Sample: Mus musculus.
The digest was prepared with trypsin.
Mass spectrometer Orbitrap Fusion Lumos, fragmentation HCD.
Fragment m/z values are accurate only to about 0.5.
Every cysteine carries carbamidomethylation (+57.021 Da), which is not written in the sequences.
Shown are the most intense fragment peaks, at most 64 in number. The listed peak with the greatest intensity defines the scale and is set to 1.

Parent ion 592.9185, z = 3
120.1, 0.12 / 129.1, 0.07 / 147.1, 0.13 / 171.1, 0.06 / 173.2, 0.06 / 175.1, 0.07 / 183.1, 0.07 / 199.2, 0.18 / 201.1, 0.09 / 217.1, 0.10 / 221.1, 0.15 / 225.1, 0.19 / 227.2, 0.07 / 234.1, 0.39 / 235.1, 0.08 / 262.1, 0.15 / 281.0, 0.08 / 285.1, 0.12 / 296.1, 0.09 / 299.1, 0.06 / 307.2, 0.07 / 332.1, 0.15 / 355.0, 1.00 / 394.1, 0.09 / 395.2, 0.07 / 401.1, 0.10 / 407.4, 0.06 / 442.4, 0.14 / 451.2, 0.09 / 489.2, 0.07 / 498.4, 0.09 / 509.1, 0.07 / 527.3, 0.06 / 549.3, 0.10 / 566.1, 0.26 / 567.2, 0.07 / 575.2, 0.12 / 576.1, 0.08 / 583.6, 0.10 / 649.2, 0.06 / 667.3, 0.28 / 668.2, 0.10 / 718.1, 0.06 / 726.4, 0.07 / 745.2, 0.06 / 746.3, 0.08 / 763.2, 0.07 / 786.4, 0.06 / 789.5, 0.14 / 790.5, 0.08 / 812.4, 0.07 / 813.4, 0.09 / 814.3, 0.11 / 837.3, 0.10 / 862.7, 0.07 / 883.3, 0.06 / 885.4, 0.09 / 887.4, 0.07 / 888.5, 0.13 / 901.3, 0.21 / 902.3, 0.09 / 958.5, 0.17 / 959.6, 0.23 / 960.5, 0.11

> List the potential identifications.
NFTDDLGLSM(ox)TGDSCK
Chance of being right: 0.99
Competing matches: nothing close

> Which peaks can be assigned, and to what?
y1+ (147.1) | y2+ (307.2) | y3+ (394.1) | y4+ (509.1) | y5+ (566.1) | y6+ (667.3) | y7+ (814.3) | y8+ (901.3) | y8++ (451.2) | b2+ (262.1) | b7+ (763.2) | y1-H2O+ (129.1) | y6-H2O+ (649.2) | y8-H2O+ (883.3) | y10-H2O++ (527.3) | b5-H2O+ (575.2) | b7-H2O+ (745.2) | b7-NH3+ (746.3) | a2+ (234.1) | immonium F (120.1) | y5+ isotope (567.2) | y6+ isotope (668.2) | y8+ isotope (902.3)

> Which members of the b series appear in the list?
b2 and b7.

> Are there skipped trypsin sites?
No.

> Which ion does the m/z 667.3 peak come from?
mz=667.3; ion=y6+; description=the last 6 residues (TGDSCK), charge 1+